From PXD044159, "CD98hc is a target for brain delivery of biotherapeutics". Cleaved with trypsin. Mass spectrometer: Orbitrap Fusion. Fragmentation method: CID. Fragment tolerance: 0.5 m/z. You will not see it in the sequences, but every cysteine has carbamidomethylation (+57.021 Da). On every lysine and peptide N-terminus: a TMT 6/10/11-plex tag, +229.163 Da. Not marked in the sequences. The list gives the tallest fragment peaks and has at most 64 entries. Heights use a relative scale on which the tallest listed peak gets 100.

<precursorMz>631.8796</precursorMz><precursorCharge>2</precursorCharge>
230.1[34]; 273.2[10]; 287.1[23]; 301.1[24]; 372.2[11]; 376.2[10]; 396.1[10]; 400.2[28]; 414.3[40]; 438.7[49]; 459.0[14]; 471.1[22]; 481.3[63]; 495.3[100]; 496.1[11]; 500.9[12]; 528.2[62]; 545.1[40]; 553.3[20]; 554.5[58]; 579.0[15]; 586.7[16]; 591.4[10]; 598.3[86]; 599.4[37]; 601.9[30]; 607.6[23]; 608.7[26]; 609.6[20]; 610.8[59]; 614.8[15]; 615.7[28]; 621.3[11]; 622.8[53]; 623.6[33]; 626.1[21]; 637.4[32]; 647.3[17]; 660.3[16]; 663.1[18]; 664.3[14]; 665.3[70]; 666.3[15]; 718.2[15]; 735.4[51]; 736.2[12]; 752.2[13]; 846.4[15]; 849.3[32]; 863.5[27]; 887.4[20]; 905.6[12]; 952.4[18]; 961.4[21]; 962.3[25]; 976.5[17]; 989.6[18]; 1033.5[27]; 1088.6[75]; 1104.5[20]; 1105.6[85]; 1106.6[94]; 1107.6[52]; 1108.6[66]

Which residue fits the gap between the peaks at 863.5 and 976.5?
The gap amounts to 113.0; the matching residue is leucine or isoleucine (L/I) at residue mass 113.1.

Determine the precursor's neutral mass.
First m/z − 1.00728, then × 2: 1261.745 Da.

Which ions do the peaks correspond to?
* 598.3 = y5
* 735.4 = y6 +H
* 863.5 = y7 +Q
* 976.5 = y8 +L
* 287.1 = b1 +G
* 400.2 = b2 +L
* 528.2 = b3 +Q
* 665.3 = b4 +H
* 438.7 = b6^2+ +PN
* 989.6 = b7 +I
* 495.3 = b7^2+
* 1088.6 = b8 +V
* 846.4 = y7-NH3
* 647.3 = b4-H2O
* 372.2 = a2
* 622.8 = precursor-H2O^2+
* 599.4 = y5 13C
* 666.3 = b4 13C

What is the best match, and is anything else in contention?
GLQHPNIVR
Probability: 99%

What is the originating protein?
Serine/threonine-protein kinase WNK3 (WNK3, Q9BYP7), residues 200 to 208; number of other genes with the same peptide: 3.